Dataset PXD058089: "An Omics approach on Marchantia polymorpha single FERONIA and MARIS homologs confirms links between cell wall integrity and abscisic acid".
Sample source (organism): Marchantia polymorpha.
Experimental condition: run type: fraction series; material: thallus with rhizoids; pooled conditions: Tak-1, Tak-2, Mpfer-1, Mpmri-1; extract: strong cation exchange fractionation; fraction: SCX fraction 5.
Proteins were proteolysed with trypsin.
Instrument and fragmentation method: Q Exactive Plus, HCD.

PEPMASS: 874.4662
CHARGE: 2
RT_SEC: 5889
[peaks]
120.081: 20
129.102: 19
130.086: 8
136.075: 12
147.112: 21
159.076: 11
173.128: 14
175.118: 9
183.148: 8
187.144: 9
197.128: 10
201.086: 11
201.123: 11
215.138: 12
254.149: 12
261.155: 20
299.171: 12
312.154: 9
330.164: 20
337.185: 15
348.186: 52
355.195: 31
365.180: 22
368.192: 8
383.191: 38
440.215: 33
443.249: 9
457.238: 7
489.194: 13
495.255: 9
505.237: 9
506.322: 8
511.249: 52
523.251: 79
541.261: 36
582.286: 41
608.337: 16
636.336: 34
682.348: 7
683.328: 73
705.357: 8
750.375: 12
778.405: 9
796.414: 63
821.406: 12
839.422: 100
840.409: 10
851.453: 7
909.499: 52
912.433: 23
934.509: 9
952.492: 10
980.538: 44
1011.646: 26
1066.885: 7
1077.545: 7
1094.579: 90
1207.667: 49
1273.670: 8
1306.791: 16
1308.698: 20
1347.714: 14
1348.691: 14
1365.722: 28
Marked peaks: 129.102 [y1-H2O]; 130.086 [y1-NH3]; 136.075 [immonium Y]; 147.112 [y1]; 159.076 [int AS]; 173.128 [int SL-CO]; 187.144 [int TL-CO]; 197.128 [int TL-H2O]; 201.123 [int SL]; 215.138 [int TL]; 261.155 [y2]; 299.171 [int LNA]; 348.186 [y3]; 355.195 [a4]; 365.180 [b4-H2O]; 383.191 [b4]; 440.215 [b5]; 511.249 [y4]; 523.251 [b6-H2O]; 541.261 [b6]; 582.286 [y5]; 636.336 [b7-H2O]; 683.328 [y6]; 750.375 [b8-H2O]; 778.405 [y7-H2O]; 796.414 [y7]; 821.406 [b9-H2O]; 839.422 [b9]; 909.499 [y8]; 980.538 [y9]; 1077.545 [y10-NH3]; 1094.579 [y10]; 1207.667 [y11]; 1347.714 [y13-H2O]; 1365.722 [y13]
Putative peptide: (-17.03)-QASLGTLNALLTAYSNK (confident)
Molecular formula: C77H126N20O26 | Calculated mass: 1746.9152 Da | Mass error: +1.5 ppm | Share of listed intensity explained: 76% | Residues whose order the peaks leave open: Q1-L4